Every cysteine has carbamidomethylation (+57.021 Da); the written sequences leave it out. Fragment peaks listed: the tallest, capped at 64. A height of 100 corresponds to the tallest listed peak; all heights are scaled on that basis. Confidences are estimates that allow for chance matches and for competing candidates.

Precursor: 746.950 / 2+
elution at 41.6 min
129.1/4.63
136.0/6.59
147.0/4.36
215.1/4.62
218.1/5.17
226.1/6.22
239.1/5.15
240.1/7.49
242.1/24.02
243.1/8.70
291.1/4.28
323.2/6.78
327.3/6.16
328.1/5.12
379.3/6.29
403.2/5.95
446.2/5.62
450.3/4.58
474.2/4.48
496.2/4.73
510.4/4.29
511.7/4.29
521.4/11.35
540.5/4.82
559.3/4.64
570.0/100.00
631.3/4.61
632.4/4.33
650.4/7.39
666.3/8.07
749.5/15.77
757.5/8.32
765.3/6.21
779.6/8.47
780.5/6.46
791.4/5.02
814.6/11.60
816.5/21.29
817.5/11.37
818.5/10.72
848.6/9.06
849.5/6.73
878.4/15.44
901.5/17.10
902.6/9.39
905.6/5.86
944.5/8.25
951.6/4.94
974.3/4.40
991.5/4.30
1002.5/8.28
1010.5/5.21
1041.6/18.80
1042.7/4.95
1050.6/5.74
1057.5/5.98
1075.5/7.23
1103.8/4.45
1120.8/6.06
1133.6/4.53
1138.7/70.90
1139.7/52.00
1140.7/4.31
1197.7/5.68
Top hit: AGLIPPKPMVVVGSK
Probability: 99%
Alternative assignments: none found
Elemental formula: C69H121N17O17S | Explained intensity: 52%
Fragment annotation:
129.1/4.63 unassigned
136.0/6.59 unassigned
147.0/4.36 y1
215.1/4.62 unassigned
218.1/5.17 unassigned
226.1/6.22 unassigned
239.1/5.15 unassigned
240.1/7.49 unassigned
242.1/24.02 b3
243.1/8.70 unassigned
291.1/4.28 y3
323.2/6.78 unassigned
327.3/6.16 a4
328.1/5.12 unassigned
379.3/6.29 unassigned
403.2/5.95 unassigned
446.2/5.62 unassigned
450.3/4.58 unassigned
474.2/4.48 unassigned
496.2/4.73 unassigned
510.4/4.29 unassigned
511.7/4.29 unassigned
521.4/11.35 a6 or y10(2+)
540.5/4.82 unassigned
559.3/4.64 unassigned
570.0/100.00 y11(2+)
631.3/4.61 unassigned
632.4/4.33 unassigned
650.4/7.39 unassigned
666.3/8.07 unassigned
749.5/15.77 unassigned
757.5/8.32 b8-NH3
765.3/6.21 unassigned
779.6/8.47 unassigned
780.5/6.46 unassigned
791.4/5.02 unassigned
814.6/11.60 unassigned
816.5/21.29 y8
817.5/11.37 y8 isotope
818.5/10.72 unassigned
848.6/9.06 unassigned
849.5/6.73 unassigned
878.4/15.44 unassigned
901.5/17.10 unassigned
902.6/9.39 unassigned
905.6/5.86 b9
944.5/8.25 y9
951.6/4.94 unassigned
974.3/4.40 unassigned
991.5/4.30 unassigned
1002.5/8.28 unassigned
1010.5/5.21 unassigned
1041.6/18.80 y10
1042.7/4.95 y10 isotope
1050.6/5.74 unassigned
1057.5/5.98 unassigned
1075.5/7.23 unassigned
1103.8/4.45 b11
1120.8/6.06 unassigned
1133.6/4.53 unassigned
1138.7/70.90 y11
1139.7/52.00 y11 isotope
1140.7/4.31 unassigned
1197.7/5.68 unassigned

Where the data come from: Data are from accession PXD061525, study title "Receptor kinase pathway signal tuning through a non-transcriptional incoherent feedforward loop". The specimen is from Arabidopsis thaliana. Digest: trypsin. Measured on Orbitrap Fusion. The fragment scans are low resolution (about ±0.5 m/z).